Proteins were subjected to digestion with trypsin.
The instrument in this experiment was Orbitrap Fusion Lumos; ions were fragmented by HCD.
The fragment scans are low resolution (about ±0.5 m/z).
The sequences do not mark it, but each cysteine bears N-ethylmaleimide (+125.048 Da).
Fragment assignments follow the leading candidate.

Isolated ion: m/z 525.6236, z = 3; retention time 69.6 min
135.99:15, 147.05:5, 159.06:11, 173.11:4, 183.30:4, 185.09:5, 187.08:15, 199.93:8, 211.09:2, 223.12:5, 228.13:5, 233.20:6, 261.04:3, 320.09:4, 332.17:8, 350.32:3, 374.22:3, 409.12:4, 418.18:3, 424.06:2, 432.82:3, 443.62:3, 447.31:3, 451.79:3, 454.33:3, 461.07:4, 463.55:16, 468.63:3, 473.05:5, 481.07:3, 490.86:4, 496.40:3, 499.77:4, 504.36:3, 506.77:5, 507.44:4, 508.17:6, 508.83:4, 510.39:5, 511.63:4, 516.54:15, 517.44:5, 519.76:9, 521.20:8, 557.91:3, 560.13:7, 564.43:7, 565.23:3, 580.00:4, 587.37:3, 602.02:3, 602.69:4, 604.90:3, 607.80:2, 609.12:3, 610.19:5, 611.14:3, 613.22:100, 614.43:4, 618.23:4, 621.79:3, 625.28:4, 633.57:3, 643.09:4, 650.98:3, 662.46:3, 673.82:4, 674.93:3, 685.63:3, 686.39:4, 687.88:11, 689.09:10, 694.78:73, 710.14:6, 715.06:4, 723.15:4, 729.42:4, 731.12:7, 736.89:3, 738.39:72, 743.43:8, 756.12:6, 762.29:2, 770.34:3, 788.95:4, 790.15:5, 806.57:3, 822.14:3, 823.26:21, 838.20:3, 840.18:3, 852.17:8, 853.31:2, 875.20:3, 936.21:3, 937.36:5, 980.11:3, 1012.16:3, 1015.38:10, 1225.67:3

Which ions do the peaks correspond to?
135.99: Y immonium, 147.05: y1, 159.06: a2, 187.08: b2, 463.55: y11 3+, 519.76: precursor-H2O 3+, 560.13: b5, 613.22: y10 2+, 694.78: y11 2+, 723.15: b6, 738.39: y12 2+, 852.17: y7, 853.31: y7 isotope, 1015.38: y8, 1225.67: y10

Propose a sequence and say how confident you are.
VSYPIYHIENIVK
Certainty: firm, 99%
Alternatives: none

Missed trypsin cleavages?
No.

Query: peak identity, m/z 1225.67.
The ion y10 gives the peak at m/z 1225.67; it corresponds to the last 10 residues (PIYHIENIVK), charge 1+.